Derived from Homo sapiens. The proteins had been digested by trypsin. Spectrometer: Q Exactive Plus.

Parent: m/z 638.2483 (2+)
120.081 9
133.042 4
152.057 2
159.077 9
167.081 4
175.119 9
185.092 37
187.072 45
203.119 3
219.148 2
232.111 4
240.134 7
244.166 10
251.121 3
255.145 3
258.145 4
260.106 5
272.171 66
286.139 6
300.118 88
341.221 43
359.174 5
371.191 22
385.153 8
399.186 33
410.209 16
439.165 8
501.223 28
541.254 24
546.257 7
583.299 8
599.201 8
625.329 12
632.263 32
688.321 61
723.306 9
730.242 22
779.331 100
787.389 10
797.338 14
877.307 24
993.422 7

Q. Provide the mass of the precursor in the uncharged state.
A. Neutral mass = 2 × (m/z − 1.00728) = 1274.482 Da.

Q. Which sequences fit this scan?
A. (ac)-AADVFMC(cam)S(ph)PR
Match confidence: firm

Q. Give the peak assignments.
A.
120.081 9 F immonium
133.042 4 C(cam) immonium
152.057 2 none
159.077 9 internal AD-CO
167.081 4 b2-H2O
175.119 9 y1
185.092 37 b2
187.072 45 internal AD
203.119 3 none
219.148 2 none
232.111 4 none
240.134 7 none
244.166 10 none
251.121 3 none
255.145 3 y2-NH3
258.145 4 none
260.106 5 none
272.171 66 y2
286.139 6 internal ADV
300.118 88 b3
341.221 43 none
359.174 5 none
371.191 22 a4
385.153 8 none
399.186 33 b4
410.209 16 none
439.165 8 y3
501.223 28 y4-H3PO4
541.254 24 none
546.257 7 b5
583.299 8 none
599.201 8 y4
625.329 12 none
632.263 32 y5-H3PO4
688.321 61 none
723.306 9 none
730.242 22 y5
779.331 100 y6-H3PO4
787.389 10 none
797.338 14 none
877.307 24 y6
993.422 7 y8-H3PO4

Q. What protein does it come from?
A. MLX-interacting protein (MLXIP, Q9HAP2), residues 2 to 11.